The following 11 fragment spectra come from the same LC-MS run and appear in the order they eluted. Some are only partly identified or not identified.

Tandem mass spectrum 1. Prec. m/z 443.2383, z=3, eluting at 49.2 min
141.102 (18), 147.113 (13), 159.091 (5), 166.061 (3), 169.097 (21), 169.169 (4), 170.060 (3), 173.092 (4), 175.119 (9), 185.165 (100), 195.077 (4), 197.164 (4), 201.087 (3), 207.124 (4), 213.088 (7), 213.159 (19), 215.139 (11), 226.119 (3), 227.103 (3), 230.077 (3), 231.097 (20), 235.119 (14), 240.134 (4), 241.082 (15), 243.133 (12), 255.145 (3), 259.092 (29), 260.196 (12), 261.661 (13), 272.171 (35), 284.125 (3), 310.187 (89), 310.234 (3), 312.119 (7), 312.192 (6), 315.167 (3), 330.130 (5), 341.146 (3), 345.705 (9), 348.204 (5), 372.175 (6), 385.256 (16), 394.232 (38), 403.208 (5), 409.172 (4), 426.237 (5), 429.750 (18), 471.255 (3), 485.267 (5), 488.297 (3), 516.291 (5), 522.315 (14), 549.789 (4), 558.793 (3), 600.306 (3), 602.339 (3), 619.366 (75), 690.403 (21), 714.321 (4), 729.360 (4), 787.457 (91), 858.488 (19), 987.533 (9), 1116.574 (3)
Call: KDGGIKD[-18.0106]WADLK
Certainty: 20%
Other candidates: KDGGIKDWAD[-18.0106]LK, probability 15%
The site of the modification is ambiguous.
Interpreted peaks for the leading candidate:
  147.113 y1
  260.196 y2
  729.360 y6
  600.306 y11++
  471.255 b5
  226.119 b2-H2O
  227.103 b2-NH3
  284.125 b3-NH3
  341.146 b4-NH3
  159.091 imm W

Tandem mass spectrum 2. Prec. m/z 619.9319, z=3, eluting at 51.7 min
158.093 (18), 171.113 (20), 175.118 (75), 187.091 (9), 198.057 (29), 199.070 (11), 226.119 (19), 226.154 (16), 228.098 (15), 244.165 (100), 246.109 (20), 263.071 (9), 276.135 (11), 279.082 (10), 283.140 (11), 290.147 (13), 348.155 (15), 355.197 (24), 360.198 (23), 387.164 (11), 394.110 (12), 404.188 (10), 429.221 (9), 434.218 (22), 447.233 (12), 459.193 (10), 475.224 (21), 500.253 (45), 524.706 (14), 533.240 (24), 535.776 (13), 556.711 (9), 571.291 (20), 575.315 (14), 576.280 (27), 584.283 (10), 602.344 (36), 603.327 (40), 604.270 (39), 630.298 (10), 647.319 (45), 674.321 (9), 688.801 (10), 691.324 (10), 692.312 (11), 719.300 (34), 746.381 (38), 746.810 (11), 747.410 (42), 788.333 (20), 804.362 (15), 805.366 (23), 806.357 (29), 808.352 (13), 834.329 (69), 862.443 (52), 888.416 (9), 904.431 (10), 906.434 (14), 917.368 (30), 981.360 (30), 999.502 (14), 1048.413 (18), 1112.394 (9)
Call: GNKFEAVMM[+15.9949]DDAC[+57.0215]EPK
Certainty: 95%
Precursor mass error: -0.2 ppm
Matched intensity: 41%
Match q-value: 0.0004
Residues the ladder does not order: G1-F4, C13-E14, P15-K16
Interpreted peaks:
  244.165 y2
  533.240 y4
  604.270 y5
  719.300 y6
  834.329 y7
  981.360 y8
  1112.394 y9
  556.711 y9++
  447.233 b4
  576.280 b5
  647.319 b6
  746.381 b7
  226.154 y2-H2O
  355.197 y3-H2O
  917.368 y8-CH4SO
  524.706 y9-CH4SO++
  283.140 b3-NH3
  429.221 b4-H2O
  630.298 b6-NH3
  348.155 internal FEA
  394.110 internal MM[+15.9949]D

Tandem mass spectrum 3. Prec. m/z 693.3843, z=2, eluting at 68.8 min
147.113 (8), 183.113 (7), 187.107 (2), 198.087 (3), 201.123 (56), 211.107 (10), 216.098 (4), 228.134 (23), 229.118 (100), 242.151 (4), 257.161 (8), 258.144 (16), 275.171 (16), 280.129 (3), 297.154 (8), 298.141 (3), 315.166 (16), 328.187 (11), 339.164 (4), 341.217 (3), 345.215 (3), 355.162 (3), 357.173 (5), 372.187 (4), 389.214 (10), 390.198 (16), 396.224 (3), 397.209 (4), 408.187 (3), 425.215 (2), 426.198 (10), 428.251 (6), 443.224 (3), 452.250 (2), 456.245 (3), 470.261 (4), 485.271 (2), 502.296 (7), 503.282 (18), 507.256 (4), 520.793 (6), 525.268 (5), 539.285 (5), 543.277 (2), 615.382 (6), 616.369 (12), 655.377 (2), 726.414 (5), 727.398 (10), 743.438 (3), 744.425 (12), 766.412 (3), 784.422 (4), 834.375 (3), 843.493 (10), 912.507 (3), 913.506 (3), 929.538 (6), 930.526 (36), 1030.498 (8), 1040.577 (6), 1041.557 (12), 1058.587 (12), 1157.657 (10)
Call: VEVQSVQILN[+0.9840]QK
Certainty: 98%
Precursor mass error: -1.5 ppm
Matched intensity: 81%
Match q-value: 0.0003
Residues the ladder does not order: V1-E2
Interpreted peaks:
  147.113 y1
  275.171 y2
  390.198 y3
  503.282 y4
  616.369 y5
  744.425 y6
  843.493 y7
  930.526 y8
  1058.587 y9
  1157.657 y10
  229.118 b2
  328.187 b3
  456.245 b4
  543.277 b5
  257.161 y2-H2O
  258.144 y2-NH3
  372.187 y3-H2O
  485.271 y4-H2O
  727.398 y6-NH3
  912.507 y8-H2O
  913.506 y8-NH3
  1040.577 y9-H2O
  1041.557 y9-NH3
  520.793 y9-H2O++
  211.107 b2-H2O
  525.268 b5-H2O
  201.123 a2
  428.251 a4
  187.107 internal SV
  198.087 internal QS-H2O
  216.098 internal QS
  228.134 internal VQ
  242.151 internal QI
  297.154 internal VQS-H2O
  315.166 internal VQS
  341.217 internal VQI
  443.224 internal QSVQ
  470.261 internal QILN[+0.9840]

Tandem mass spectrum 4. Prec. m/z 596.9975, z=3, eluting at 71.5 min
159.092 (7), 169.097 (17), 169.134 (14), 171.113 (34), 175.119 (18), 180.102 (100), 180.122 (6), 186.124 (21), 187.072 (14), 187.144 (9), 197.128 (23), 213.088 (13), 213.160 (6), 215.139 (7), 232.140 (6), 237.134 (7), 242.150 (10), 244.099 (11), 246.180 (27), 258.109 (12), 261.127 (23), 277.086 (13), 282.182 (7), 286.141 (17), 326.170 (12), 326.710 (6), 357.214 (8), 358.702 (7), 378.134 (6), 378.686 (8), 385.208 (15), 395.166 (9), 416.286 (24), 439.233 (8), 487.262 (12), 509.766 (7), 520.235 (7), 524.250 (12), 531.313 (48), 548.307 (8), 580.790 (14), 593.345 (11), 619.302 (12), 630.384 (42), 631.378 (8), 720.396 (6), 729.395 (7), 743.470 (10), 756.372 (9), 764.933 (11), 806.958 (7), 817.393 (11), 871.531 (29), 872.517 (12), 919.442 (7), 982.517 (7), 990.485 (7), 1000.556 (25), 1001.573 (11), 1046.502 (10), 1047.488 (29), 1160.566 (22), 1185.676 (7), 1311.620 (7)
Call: LM[+15.9949]ETLK[+58.0055]EGAIVNGIVK
Certainty: 40%
Interpreted peaks:
  246.180 y2
  416.286 y4
  1185.676 y11
  593.345 y11++
  764.933 y14++
  261.127 b2
  919.442 b7
  1047.488 b9
  524.250 b9++
  1160.566 b10
  580.790 b10++
  197.128 b2-CH4SO
  326.170 b3-CH4SO

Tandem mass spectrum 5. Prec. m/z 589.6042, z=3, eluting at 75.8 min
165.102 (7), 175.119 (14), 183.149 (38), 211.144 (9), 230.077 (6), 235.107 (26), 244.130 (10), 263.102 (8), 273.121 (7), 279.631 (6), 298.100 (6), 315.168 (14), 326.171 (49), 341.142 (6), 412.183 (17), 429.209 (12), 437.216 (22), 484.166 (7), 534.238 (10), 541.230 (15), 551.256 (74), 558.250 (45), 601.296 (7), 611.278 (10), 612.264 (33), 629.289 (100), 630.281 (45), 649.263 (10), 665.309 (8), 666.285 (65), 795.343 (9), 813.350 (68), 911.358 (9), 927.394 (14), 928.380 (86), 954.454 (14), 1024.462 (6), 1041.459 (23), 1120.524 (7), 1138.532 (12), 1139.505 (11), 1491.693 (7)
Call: KDANEAPLDFN[+0.9840]NFRD
Certainty: 98%
Precursor mass error: +0.0 ppm
Matched intensity: 86%
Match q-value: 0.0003
Residues the ladder does not order: K1-D2, F13-D15
Interpreted peaks:
  437.216 y3
  551.256 y4
  666.285 y5
  813.350 y6
  928.380 y7
  1041.459 y8
  1138.532 y9
  244.130 b2
  315.168 b3
  429.209 b4
  558.250 b5
  279.631 b5++
  629.289 b6
  954.454 b9
  273.121 y2-NH3
  534.238 y4-NH3
  649.263 y5-NH3
  795.343 y6-H2O
  911.358 y7-NH3
  1120.524 y9-H2O
  412.183 b4-NH3
  541.230 b5-NH3
  611.278 b6-H2O
  612.264 b6-NH3
  601.296 a6
  183.149 internal PL-CO
  211.144 internal PL
  230.077 internal N[+0.9840]N
  235.107 internal DF-CO
  263.102 internal DF
  326.171 internal PLD

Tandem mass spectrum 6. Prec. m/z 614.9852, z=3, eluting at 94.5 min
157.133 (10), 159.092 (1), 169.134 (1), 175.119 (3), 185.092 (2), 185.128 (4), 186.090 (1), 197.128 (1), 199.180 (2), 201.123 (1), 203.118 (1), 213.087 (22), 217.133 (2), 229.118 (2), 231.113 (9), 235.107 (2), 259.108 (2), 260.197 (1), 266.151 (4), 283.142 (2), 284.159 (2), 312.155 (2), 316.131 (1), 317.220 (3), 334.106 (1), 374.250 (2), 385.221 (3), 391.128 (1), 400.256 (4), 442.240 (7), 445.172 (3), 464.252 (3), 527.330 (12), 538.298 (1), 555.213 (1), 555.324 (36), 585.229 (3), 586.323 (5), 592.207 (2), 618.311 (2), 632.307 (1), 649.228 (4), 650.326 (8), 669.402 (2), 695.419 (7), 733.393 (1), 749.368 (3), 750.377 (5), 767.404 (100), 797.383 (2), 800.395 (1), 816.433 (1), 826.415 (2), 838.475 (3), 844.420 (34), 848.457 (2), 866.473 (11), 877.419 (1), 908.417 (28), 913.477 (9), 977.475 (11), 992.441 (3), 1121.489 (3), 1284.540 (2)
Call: RVEGLPDVPT[-18.0106]FGEM[+15.9949]GLK
Certainty: 85%
Precursor mass error: -0.4 ppm
Matched intensity: 64%
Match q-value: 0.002
Residues the ladder does not order: R1-E3, P6-D7, P9-T10, F11-E13, L16-K17
Interpreted peaks:
  260.197 y2
  317.220 y3
  464.252 y4
  797.383 y7
  977.475 y9
  385.221 b3
  442.240 b4
  555.324 b5
  767.404 b7
  866.473 b8
  400.256 y4-CH4SO
  586.323 y6-CH4SO
  632.307 y6-H2O
  733.393 y7-CH4SO
  913.477 y9-CH4SO
  538.298 b5-NH3
  750.377 b7-NH3
  848.457 b8-H2O
  527.330 a5
  838.475 a8
  169.134 internal VP-CO
  185.092 internal PD-CO
  197.128 internal VP
  201.123 internal VE-CO
  203.118 internal T[-18.0106]F-CO
  213.087 internal PD
  229.118 internal VE
  231.113 internal T[-18.0106]F
  312.155 internal PDV
  334.106 internal GEM[+15.9949]
  391.128 internal GEM[+15.9949]G

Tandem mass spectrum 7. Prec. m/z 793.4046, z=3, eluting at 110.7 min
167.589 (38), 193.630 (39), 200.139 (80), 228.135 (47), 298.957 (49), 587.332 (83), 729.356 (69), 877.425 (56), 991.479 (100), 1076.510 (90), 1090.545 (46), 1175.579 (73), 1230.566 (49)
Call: [+57.0215]-GISNLHAPNDVIVDASMPAMIR
Certainty: 30%
Other candidates: GISNLH[+57.0215]APNDVIVDASMPAMIR, probability 5%
The site of the modification is ambiguous.
Interpreted peaks for the leading candidate:
  587.332 y5
  991.479 y9
  1090.545 y10
  228.135 b2
  1076.510 b10
  1175.579 b11
  200.139 a2

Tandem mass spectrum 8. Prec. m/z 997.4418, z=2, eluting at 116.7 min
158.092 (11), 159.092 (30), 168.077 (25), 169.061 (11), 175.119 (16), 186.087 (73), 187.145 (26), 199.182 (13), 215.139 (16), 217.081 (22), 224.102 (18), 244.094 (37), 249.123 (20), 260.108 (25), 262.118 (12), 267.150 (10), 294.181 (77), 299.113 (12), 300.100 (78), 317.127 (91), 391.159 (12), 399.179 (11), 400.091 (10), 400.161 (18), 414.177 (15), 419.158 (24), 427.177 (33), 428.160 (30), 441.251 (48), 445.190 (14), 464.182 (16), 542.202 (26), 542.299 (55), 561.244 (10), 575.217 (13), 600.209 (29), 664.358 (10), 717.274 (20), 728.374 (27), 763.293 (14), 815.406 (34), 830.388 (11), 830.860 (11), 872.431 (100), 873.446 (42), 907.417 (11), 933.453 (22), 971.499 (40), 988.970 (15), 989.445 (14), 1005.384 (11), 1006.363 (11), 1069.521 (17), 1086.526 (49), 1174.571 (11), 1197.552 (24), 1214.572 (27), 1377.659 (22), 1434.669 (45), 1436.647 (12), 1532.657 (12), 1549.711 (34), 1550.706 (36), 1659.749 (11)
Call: QGMQN[+0.9840]GYQDVGSWTFFK
Certainty: 90%
Precursor mass error: +0.7 ppm
Matched intensity: 73%
Residues the ladder does not order: Q1-G2, F16-K17
Interpreted peaks:
  294.181 y2
  441.251 y3
  542.299 y4
  728.374 y5
  815.406 y6
  872.431 y7
  971.499 y8
  1086.526 y9
  1214.572 y10
  1377.659 y11
  1434.669 y12
  1549.711 y13
  186.087 b2
  317.127 b3
  445.190 b4
  1197.552 y10-NH3
  1532.657 y13-NH3
  1659.749 y14-H2O
  830.388 y14-H2O++
  830.860 y14-NH3++
  168.077 b2-H2O
  169.061 b2-NH3
  299.113 b3-H2O
  300.100 b3-NH3
  427.177 b4-H2O
  428.160 b4-NH3
  542.202 b5-H2O
  600.209 b6-NH3
  1005.384 b9-H2O
  1006.363 b9-NH3
  158.092 a2
  244.094 internal QN[+0.9840]
  249.123 internal TF
  260.108 internal MQ
  159.092 imm W
  1550.706 y13 iso1

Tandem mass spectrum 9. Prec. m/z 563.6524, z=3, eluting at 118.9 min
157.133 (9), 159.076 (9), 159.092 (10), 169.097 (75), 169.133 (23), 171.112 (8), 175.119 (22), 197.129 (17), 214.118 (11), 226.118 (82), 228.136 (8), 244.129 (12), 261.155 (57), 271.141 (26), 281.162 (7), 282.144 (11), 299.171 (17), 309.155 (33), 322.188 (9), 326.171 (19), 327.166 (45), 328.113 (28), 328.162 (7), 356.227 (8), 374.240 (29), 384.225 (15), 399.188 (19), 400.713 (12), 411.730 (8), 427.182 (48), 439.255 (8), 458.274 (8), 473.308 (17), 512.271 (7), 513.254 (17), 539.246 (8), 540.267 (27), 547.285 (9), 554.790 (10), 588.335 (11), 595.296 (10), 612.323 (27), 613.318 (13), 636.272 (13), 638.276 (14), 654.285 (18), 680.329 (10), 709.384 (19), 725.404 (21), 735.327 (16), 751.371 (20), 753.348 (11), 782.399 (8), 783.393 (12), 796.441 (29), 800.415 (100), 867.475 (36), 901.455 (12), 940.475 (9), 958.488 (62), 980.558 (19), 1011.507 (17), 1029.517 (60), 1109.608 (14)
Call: [+57.0215]-VGGLPVEIAAIVSNHR
Certainty: 70%
Interpreted peaks:
  175.119 y1
  513.254 y4
  612.323 y5
  725.404 y6
  796.441 y7
  867.475 y8
  980.558 y9
  1109.608 y10
  214.118 b2
  271.141 b3
  384.225 b4
  709.384 b7
  595.296 y5-NH3
  356.227 a4

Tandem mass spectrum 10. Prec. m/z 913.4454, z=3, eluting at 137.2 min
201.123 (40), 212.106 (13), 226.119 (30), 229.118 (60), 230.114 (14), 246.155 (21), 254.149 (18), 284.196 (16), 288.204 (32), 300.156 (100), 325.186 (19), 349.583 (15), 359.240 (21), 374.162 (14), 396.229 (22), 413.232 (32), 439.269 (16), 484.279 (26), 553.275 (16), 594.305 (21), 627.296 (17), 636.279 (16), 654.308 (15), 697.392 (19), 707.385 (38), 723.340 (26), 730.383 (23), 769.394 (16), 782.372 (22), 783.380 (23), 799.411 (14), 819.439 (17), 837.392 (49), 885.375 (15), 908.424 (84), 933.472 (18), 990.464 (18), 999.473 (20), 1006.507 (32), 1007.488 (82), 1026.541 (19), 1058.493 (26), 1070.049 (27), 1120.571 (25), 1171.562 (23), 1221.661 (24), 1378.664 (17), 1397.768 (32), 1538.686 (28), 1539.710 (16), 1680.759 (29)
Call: DLALAYSPGVAAAC[+57.0215]EEIVANQ[+0.9840]ANSFR
Certainty: 70%
Other candidates: DLALAYSPGVAAAC[+57.0215]EEIVANQAN[+0.9840]SFR, probability 20%; DLALAYSPGVAAAC[+57.0215]EEIVAN[+0.9840]QANSFR, probability 10%
The site of the modification is ambiguous.
Interpreted peaks for the leading candidate:
  594.305 y5
  723.340 y6
  837.392 y7
  908.424 y8
  1007.488 y9
  1120.571 y10
  1378.664 y12
  1538.686 y13
  1680.759 y15
  229.118 b2
  300.156 b3
  413.232 b4
  484.279 b5
  990.464 y9-NH3
  201.123 a2
  254.149 internal PGV
  284.196 internal IVA
  325.186 internal PGVA

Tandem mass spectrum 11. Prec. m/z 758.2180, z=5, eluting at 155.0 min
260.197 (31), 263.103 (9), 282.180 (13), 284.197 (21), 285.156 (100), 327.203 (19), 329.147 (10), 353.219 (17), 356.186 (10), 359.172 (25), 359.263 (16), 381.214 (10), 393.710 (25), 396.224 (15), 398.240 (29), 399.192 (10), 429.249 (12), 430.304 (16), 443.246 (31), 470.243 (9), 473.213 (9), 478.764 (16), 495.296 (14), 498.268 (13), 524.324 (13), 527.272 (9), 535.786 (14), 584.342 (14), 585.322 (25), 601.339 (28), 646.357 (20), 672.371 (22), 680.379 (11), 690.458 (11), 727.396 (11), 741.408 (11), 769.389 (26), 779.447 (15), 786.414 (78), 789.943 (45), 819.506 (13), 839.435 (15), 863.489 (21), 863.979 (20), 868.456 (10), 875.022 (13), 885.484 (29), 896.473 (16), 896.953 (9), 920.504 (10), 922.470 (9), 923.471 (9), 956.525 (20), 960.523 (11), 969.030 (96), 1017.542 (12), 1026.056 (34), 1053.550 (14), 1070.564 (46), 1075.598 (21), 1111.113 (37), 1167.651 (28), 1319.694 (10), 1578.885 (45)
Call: DFKPIANVANVANVIAVNPNFPAKDYK[+57.0215]EFLAVLK
Certainty: 55%
Other candidates: DFKPIANVANVANVIAVNPNFPAK[+57.0215]DYKEFLAVLK, probability 15%
The site of the modification is ambiguous.
Interpreted peaks for the leading candidate:
  260.197 y2
  359.263 y3
  430.304 y4
  690.458 y6
  819.506 y7
  584.342 y9++
  1578.885 y13
  789.943 y13++
  863.489 y14++
  920.504 y15++
  969.030 y16++
  646.357 y16+++
  1026.056 y17++
  1075.598 y18++
  1111.113 y19++
  1167.651 y20++
  263.103 b2
  601.339 b5
  672.371 b6
  786.414 b7
  393.710 b7++
  885.484 b8
  443.246 b8++
  956.525 b9
  478.764 b9++
  1070.564 b10
  535.786 b10++
  585.322 b11++
  727.396 b14++
  960.523 y16-NH3++
  1017.542 y17-NH3++
  470.243 b4-H2O
  769.389 b7-NH3
  868.456 b8-NH3
  1053.550 b10-NH3
  527.272 b10-NH3++
  282.180 internal PIA
  284.197 internal VIA
  285.156 internal ANV
  327.203 internal NVI
  359.172 internal PNF
  396.224 internal PIAN
  398.240 internal IANV
  473.213 internal NPNF
  495.296 internal PIANV

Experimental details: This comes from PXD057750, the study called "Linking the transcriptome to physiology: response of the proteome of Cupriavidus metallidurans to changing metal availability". The sample under study is from Cupriavidus metallidurans CH34. Sample conditions: medium: Tris-buffered mineral salt medium with sodium gluconate. Enzymatic digestion was performed using trypsin. Setup: Orbitrap Exploris 480, HCD.